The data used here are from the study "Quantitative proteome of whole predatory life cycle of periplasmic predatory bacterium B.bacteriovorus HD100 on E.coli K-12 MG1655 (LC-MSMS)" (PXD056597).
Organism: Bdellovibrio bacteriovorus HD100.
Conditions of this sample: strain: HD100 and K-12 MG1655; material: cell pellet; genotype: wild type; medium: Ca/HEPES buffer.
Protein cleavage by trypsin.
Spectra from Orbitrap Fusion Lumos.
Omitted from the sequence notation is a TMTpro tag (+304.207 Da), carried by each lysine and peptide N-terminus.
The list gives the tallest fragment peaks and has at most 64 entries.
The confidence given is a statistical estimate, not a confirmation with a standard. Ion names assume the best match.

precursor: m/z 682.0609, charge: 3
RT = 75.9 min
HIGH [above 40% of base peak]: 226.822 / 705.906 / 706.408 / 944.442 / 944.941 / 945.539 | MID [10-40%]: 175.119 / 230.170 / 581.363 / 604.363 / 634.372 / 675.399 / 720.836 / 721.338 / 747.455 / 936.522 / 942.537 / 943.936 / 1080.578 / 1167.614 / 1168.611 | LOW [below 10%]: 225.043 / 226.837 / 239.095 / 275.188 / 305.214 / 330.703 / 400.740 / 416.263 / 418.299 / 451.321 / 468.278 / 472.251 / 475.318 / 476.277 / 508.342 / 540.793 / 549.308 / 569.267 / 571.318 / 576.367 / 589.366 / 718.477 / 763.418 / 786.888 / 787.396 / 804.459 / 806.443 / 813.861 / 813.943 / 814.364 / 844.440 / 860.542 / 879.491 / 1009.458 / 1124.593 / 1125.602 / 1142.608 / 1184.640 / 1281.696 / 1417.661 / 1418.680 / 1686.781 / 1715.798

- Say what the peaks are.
  175.12 is y1 +R, 416.26 is y3 +QL, 400.74 is y6^2+ +RVE, 549.31 is y9^2+ +PAE, 1184.64 is y10 +S, 705.91 is y12^2+ +II, 763.42 is y13^2+ +D, 813.94 is y14^2+ +T, 418.30 is b1 +L, 634.37 is b3 +TD, 747.46 is b4 +I, 860.54 is b5 +I, 1080.58 is y9-NH3, 540.79 is y9-NH3^2+, 1167.61 is y10-NH3, 806.44 is b12-NH3^2+, 305.21 is intact tag, 706.41 is y12^2+ 13C, 1168.61 is y10-NH3 13C

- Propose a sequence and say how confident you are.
  LTDIISPAERVEQLR (prob. 0.99)

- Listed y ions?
  y1, y3, y6, y9, y10, y12, y13 and y14.

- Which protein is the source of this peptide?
  Flagellar motor switch protein FliN (fliN, Q6MI47), residues 108 to 122.

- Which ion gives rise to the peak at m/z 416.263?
  What appears at m/z 416.263 is y3, namely the last 3 residues (QLR), charge 1+.

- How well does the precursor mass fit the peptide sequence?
  The computed m/z is 682.0622; the error is therefore -2.0 ppm.